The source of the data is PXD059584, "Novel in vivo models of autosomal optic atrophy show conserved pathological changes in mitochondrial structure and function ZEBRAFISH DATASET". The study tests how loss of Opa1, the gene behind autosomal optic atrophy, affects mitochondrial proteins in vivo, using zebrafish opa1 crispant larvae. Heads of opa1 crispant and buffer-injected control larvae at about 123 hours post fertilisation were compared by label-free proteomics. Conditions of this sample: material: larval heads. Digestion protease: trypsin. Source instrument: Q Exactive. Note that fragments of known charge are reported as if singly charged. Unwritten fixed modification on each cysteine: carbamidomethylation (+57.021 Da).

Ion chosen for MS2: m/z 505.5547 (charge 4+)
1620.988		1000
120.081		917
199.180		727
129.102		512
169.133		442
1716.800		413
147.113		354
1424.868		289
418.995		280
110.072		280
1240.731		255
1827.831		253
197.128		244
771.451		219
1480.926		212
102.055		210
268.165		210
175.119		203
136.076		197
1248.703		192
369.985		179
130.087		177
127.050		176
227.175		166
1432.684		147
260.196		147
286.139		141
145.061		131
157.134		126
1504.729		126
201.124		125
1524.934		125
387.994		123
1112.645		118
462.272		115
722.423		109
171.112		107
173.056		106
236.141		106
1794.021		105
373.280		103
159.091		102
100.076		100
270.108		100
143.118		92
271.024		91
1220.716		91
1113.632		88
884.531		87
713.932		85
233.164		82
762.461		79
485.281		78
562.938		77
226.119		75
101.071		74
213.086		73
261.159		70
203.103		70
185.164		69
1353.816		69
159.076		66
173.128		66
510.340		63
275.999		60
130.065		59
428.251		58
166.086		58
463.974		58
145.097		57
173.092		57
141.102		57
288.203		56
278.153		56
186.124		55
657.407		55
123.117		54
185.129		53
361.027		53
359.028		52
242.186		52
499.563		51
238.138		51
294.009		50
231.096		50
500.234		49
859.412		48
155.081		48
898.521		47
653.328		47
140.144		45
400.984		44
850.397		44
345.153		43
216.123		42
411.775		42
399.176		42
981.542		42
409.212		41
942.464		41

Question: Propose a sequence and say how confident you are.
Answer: ILGDPVALKDLLNFHILK
Match confidence: near certain

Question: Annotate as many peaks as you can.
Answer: 147.113: y1; 260.196: y2; 373.280: y3; 510.340: y4; 657.407: y5; 771.451: y6; 884.531: y7; 1112.645: y9; 1240.731: y10; 1353.816: y11; 1424.868: y12; 762.461: y13++; 1620.988: y14; 227.175: b2; 129.102: y1-H2O; 130.087: y1-NH3; 242.186: y2-H2O; 199.180: a2; 268.165: PVA internal; 270.108: GDP internal; 286.139: LGD internal; 399.176: NFH internal; 428.251: ALKD internal; 110.072: Imm-H; 120.081: Imm-F

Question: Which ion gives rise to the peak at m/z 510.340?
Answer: The ion y4 accounts for m/z 510.340: the last 4 residues (HILK), charge 1+.

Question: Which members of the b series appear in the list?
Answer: b2.